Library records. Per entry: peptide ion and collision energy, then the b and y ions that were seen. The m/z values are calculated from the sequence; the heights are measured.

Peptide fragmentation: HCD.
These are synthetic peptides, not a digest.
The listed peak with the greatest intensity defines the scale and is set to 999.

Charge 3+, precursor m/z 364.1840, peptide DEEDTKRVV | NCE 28
* 118.086	67 <y1>
* 245.077	143 <b2>
* 251.179	41 <y4(2+)>
* 301.703	999 <y5(2+)>
* 359.216	197 <y6(2+)>
* 373.256	199 <y3>
* 423.738	285 <y7(2+)>
* 488.259	57 <y8(2+)>
* 501.351	167 <y4>
* 602.398	96 <y5>
* 717.425	74 <y6>

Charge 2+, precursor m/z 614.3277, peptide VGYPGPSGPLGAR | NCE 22
* 157.097	2 <b2>
* 175.119	4 <y1>
* 246.156	2 <y2>
* 303.178	6 <y3>
* 320.160	49 <b3>
* 377.714	16 <y8(2+)>
* 406.225	5 <y9(2+)>
* 417.213	11 <b4>
* 454.751	999 <y10(2+)>
* 474.235	22 <b5>
* 513.314	4 <y5>
* 536.283	124 <y11(2+)>
* 564.793	15 <y12(2+)>
* 570.336	9 <y6>
* 657.368	2 <y7>
* 658.320	5 <b7>
* 715.341	2 <b8>
* 754.421	34 <y8>
* 811.442	32 <y9>
* 908.495	125 <y10>
* 925.478	4 <b10>
* 982.499	2 <b11>
* 1053.536	3 <b12>
* 1071.558	2 <y11>
* 1128.580	3 <y12>

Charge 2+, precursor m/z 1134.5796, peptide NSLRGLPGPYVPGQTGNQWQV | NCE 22
* 246.145	16 <y2>
* 432.224	58 <y3>
* 471.267	43 <b4>
* 560.283	14 <y4>
* 641.373	624 <b6>
* 731.347	30 <y6>
* 738.426	13 <b7>
* 795.447	56 <b8>
* 832.395	54 <y7>
* 918.971	57 <b18(2+)>
* 977.500	38 <y18(2+)>
* 1012.011	235 <b19(2+)>
* 1034.042	34 <y19(2+)>
* 1055.563	93 <b10>
* 1076.040	334 <b20(2+)>
* 1077.558	37 <y20(2+)>
* 1114.528	941 <y10>
* 1154.632	999 <b11>
* 1213.596	63 <y11>
* 1308.706	11 <b13>
* 1436.765	45 <b14>
* 1473.712	16 <y13>
* 1537.812	13 <b15>
* 1627.786	194 <y15>
* 1836.935	11 <b18>

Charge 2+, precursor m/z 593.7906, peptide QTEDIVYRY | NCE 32
* 182.081	36 <y1>
* 230.114	76 <b2>
* 300.661	5 <y4(2+)>
* 338.182	250 <y2>
* 359.156	16 <b3>
* 474.183	20 <b4>
* 501.246	606 <y3>
* 503.254	292 <b8(2+)>
* 587.267	8 <b5>
* 600.314	999 <y4>
* 713.398	457 <y5>
* 828.425	423 <y6>
* 849.399	3 <b7>
* 957.468	417 <y7>
* 1058.515	139 <y8>